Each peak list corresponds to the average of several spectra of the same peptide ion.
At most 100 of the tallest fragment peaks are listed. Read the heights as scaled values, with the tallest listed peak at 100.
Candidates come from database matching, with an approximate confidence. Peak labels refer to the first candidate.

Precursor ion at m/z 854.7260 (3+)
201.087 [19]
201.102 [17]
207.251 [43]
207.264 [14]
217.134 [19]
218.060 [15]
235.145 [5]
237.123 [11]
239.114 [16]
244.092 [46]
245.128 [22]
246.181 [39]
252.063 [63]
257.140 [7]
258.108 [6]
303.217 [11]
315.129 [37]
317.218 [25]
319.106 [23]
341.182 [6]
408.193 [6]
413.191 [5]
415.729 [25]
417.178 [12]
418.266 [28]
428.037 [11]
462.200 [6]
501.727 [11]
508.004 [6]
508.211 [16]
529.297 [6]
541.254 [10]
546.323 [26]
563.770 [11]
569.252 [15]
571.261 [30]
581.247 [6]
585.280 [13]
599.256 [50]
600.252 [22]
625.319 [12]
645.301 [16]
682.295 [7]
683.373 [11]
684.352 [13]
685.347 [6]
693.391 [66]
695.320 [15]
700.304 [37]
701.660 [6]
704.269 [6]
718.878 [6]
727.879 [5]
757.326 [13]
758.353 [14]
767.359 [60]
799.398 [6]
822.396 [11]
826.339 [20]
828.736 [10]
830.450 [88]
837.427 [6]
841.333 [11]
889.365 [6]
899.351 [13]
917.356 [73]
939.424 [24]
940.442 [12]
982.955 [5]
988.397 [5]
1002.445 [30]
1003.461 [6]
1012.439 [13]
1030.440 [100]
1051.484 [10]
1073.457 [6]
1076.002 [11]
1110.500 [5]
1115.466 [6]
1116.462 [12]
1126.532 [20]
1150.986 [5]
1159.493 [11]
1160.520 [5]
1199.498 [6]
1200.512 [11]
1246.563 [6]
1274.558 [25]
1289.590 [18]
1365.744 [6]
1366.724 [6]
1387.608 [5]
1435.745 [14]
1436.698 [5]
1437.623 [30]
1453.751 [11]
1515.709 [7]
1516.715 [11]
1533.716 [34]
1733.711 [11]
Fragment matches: 244.092 is b3 +GGE, 315.129 is b4 +A, 462.200 is b5 +F, 599.256 is b6 +H, 700.304 is b7 +T, 757.326 is b8 +G, 917.356 is b9 +C[Carbamidomethyl], 1030.440 is b10 +I, 1274.558 is b12 +PF, 1437.623 is b13 +Y, 1515.709 is y12-NH3, 758.353 is y12-NH3++, 581.247 is b6-H2O, 682.295 is b7-H2O, 899.351 is b9-H2O, 571.261 is a6, 889.365 is a9, 1002.445 is a10, 1246.563 is a12, 258.108 is int GEA, 319.106 is int TGC[Carbamidomethyl], 408.193 is int PFY, 413.191 is int HFQ, 600.252 is b6 isotope, 1003.461 is a10 isotope, 1516.715 is y12-NH3 isotope
Ranked matches:
- GGEAFHTGC[Carbamidomethyl]IPFYKHFQT[Phospho]AVKS, probability 80%
- GGEAFHTGC[Carbamidomethyl]IPFYKHFQTAVKS[Phospho], probability 15%
Positional isomers that this scan does not fully resolve.
Protein match: Ribonucleoside-diphosphate reductase 1 subunit alpha (nrdA, P00452) | Protein positions: 270-291 | Organism: Escherichia coli

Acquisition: The sample was sourced from Escherichia coli. These are HCD spectra.